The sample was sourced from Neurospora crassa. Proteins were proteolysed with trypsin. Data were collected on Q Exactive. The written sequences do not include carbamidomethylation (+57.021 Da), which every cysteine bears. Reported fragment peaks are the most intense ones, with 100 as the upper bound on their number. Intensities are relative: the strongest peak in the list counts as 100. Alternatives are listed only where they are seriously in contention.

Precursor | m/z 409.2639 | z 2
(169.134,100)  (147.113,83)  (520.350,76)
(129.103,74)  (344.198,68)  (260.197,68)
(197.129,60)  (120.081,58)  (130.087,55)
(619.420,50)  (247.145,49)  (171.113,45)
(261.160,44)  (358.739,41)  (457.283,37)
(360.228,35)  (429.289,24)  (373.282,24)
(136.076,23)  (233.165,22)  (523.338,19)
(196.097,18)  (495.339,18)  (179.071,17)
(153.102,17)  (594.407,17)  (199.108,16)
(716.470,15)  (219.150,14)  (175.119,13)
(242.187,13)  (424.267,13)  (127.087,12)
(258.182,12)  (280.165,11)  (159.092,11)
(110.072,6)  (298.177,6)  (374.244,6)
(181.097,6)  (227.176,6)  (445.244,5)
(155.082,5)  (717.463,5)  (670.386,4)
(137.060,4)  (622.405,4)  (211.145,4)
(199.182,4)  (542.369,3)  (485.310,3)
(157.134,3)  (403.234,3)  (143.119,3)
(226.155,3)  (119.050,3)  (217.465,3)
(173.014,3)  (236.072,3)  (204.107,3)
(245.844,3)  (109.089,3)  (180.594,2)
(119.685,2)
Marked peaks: 147.113 is y1 +K; 260.197 is y2 +L; 373.282 is y3 +L; 520.350 is y4 +F; 619.420 is y5 +V; 716.470 is y6 +P; 358.739 is y6(2+); 199.108 is b2 +TP; 298.177 is b3 +V; 445.244 is b4 +F; 129.103 is y1-18; 130.087 is y1-17; 242.187 is y2-18; 181.097 is b2-18; 280.165 is b3-18; 171.113 is a2; 169.134 is int PV-28; 197.129 is int PV; 199.182 is int LL-28; 219.150 is int VF-28; 227.176 is int LL; 233.165 is int FL-28; 247.145 is int VF; 261.160 is int FL; 344.198 is int PVF; 360.228 is int VFL; 374.244 is int FLL; 457.283 is int PVFL; 120.081 is Imm-F
Top candidate: TPVFLLK
Posterior probability: 99%
Chemical formula: C41H68N8O9 | Calculated mass: 816.5109 Da | Bond coverage: 6 of 6 | Source protein: Uroporphyrinogen-III synthase (NCU02395, Q7S4P0) | Organism: Neurospora crassa | Measured neutral mass: 816.513 Da | Residues the ladder does not order: none